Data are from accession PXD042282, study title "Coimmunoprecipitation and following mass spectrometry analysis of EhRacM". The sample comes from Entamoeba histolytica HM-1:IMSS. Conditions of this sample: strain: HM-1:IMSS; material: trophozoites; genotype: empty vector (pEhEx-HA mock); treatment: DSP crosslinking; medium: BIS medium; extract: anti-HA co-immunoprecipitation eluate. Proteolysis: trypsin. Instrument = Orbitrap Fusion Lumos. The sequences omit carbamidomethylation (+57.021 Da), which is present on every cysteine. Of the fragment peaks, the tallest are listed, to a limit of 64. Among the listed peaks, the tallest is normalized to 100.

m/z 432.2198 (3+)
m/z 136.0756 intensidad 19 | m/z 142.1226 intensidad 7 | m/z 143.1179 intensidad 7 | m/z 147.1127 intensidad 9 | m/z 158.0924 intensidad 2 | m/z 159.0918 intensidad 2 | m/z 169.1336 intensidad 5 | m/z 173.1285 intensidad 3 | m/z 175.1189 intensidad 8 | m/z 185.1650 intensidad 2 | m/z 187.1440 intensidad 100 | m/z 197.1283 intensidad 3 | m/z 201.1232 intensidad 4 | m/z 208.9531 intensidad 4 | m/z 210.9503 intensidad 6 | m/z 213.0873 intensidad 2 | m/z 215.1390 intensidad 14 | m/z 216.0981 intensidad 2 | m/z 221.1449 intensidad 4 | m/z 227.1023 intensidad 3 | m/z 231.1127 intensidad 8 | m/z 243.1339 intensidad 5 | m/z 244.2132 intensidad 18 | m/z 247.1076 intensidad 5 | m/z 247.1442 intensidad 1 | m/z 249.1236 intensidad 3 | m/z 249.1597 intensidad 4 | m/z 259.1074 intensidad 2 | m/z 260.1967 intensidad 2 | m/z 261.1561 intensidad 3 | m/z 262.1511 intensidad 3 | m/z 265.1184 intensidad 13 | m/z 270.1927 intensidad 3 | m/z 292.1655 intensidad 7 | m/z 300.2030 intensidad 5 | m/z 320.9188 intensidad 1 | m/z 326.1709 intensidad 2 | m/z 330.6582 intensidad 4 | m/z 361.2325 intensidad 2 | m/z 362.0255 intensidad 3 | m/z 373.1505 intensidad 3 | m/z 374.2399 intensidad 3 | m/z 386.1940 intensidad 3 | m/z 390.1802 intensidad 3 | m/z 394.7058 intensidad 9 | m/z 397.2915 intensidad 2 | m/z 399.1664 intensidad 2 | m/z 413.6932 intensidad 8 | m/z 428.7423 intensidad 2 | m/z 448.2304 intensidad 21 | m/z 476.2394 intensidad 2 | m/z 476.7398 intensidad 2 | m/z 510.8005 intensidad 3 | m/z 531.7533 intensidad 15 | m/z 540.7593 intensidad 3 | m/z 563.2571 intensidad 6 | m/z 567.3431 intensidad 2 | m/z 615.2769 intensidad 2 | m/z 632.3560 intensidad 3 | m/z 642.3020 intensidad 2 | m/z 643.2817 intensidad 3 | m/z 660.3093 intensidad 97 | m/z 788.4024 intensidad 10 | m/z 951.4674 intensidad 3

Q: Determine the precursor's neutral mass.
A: Take the m/z, subtract 1.00728, multiply what remains by 3, and you get 1293.638 Da.

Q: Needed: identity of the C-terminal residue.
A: That is arginine (R).

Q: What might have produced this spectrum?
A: TIEYKPDWSR (0.99)

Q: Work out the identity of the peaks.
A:
136.0756: imm(Y)
158.0924: y(1)-17
159.0918: imm(W)
175.1189: y(1)
187.1440: a(2)
197.1283: b(2)-18
213.0873: PD internal
215.1390: b(2)
243.1339: IE internal
262.1511: y(2)
292.1655: YK internal
326.1709: b(3)-18
330.6582: y(5)(2+)
386.1940: y(6)-17(2+)
394.7058: y(6)(2+)
399.1664: PDW internal
448.2304: y(3)
476.2394: y(7)(2+)
476.7398: y(7)(2+) isotope
531.7533: y(8)-18(2+)
540.7593: y(8)(2+)
563.2571: y(4)
642.3020: y(5)-18
643.2817: y(5)-17
660.3093: y(5)
788.4024: y(6)
951.4674: y(7)